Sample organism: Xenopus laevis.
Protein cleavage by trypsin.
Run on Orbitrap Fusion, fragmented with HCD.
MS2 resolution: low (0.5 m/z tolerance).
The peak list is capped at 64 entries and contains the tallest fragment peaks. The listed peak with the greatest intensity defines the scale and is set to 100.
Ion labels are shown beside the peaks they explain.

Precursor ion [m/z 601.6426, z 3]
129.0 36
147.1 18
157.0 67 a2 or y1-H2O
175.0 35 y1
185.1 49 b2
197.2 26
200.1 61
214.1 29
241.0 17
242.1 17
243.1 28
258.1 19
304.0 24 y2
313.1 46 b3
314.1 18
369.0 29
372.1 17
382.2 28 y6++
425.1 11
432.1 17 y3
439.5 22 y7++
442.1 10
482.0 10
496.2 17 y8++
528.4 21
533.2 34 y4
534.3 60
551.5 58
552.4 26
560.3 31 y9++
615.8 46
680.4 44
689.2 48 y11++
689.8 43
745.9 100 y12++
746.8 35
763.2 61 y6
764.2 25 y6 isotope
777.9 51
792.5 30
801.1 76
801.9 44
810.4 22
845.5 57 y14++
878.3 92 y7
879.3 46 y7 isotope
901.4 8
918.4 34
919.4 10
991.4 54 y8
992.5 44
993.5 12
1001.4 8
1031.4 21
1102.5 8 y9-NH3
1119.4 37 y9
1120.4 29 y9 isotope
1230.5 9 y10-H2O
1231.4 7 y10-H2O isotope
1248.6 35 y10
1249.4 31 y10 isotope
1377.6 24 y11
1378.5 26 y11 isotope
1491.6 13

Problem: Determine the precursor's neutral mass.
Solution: 1801.906 Da, where the mass equals 3 times (m/z − 1.00728).

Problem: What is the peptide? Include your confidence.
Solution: IAQLEEQLDTETKER
Estimated confidence: 99%
Other contenders: none found